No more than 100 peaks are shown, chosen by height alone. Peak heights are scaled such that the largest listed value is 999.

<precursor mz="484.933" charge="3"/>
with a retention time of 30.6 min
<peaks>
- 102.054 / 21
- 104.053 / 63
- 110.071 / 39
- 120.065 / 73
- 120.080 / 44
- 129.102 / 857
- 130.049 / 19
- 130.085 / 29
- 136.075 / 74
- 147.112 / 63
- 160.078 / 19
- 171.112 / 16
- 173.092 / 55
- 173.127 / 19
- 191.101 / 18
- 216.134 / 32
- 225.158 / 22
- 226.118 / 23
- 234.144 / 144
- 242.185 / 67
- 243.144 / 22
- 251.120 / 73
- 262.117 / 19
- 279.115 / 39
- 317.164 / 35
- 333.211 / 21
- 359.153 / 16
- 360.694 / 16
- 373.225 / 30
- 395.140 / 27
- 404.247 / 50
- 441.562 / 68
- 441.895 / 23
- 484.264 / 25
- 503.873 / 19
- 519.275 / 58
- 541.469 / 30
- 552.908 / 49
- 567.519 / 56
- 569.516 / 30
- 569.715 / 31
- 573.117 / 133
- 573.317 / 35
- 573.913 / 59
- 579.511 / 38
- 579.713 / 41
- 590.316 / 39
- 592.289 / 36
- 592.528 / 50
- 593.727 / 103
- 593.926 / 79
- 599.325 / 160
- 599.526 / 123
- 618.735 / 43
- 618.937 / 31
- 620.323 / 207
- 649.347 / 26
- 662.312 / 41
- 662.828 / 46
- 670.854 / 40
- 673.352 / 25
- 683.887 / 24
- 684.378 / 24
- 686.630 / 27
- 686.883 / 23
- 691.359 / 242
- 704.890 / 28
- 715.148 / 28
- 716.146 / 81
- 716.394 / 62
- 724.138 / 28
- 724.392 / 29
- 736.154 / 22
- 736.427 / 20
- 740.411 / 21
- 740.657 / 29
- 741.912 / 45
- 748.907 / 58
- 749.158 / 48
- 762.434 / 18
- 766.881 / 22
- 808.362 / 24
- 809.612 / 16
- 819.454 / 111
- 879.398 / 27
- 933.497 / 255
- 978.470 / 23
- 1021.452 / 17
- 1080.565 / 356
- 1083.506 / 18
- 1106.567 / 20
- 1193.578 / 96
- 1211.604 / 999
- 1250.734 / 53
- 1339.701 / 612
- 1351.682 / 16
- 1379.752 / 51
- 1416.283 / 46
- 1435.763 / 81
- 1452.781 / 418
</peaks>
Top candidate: LKMFNKATDAVSK (prob. 99%)
Matched intensity: 63%; Backbone bonds with an ion: 12 of 12; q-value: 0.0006; Source protein: Sorting nexin-1 (SNX1, Q05B62); Precursor neutral mass: 1451.777 Da; Order taken from the database: none
Fragment matches: 104.053 imm. M; 120.080 imm. F; 129.102 y(1)-H2O; 130.085 y(1)-NH3; 147.112 y(1); 171.112 internal AV; 173.092 internal AT; 216.134 y(2)-H2O; 225.158 b(2)-NH3; 234.144 y(2); 242.185 b(2); 243.144 internal NK; 251.120 internal MF-CO; 262.117 internal FN; 279.115 internal MF; 333.211 y(3); 359.153 internal ATDA; 373.225 b(3); 404.247 y(4); 519.275 y(5); 620.323 y(6); 673.352 y(7)-H2O; 691.359 y(7); 762.434 b(6); 819.454 y(8); 933.497 y(9); 1080.565 y(10); 1211.604 y(11); 1339.701 y(12); 1452.781 parent

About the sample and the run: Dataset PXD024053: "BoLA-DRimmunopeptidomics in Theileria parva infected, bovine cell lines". Organism: Bos taurus. Cell lysis, BoLA-I depletion then BoLA-DR immunoaffinity capture (ILA-21), acid elution, RP-HPLC fractionation with odd/even pooling; nanoLC-MS/MS on PepMap C18, HCD top20 on Orbitrap Fusion Lumos or Q Exactive HF-X. There was no protease digestion in this experiment.